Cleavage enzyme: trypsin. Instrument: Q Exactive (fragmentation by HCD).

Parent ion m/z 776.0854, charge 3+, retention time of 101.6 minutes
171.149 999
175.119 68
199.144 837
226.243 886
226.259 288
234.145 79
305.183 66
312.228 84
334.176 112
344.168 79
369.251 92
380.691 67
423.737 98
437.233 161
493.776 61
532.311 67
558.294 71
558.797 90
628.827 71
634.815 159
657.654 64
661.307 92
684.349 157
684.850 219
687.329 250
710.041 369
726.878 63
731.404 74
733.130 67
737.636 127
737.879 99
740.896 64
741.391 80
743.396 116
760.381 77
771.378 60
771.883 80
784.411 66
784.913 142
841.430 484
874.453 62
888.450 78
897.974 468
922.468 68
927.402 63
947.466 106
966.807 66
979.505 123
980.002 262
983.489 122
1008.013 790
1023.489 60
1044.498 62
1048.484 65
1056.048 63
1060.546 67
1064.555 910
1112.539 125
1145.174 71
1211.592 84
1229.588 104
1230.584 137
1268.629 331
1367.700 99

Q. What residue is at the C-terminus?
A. Lysine, symbol K.

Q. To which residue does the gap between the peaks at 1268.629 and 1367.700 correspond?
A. Gap 99.071: valine (V), residue mass 99.068.

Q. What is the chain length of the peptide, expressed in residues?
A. Peptide length = 22 residues.

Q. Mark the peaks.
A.
  234.145 y2
  305.183 y3
  731.404 y7
  983.489 y9
  1112.539 y10
  1211.592 y11
  1268.629 y12
  634.815 y12 2+
  1367.700 y13
  684.349 y13 2+
  740.896 y14 2+
  784.411 y15 2+
  841.430 y16 2+
  897.974 y17 2+
  979.505 y18 2+
  1008.013 y19 2+
  1064.555 y20 2+
  710.041 y20 3+
  199.144 b2
  312.228 b3
  369.251 b4
  532.311 b5
  1056.048 y20-NH3 2+
  171.149 a2
  334.176 internal LGY
  684.850 y13 2+ iso1
  980.002 y18 2+ iso1

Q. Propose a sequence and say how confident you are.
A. {"VVLGYLNSLVGVEHDQLNAASK": "very high"}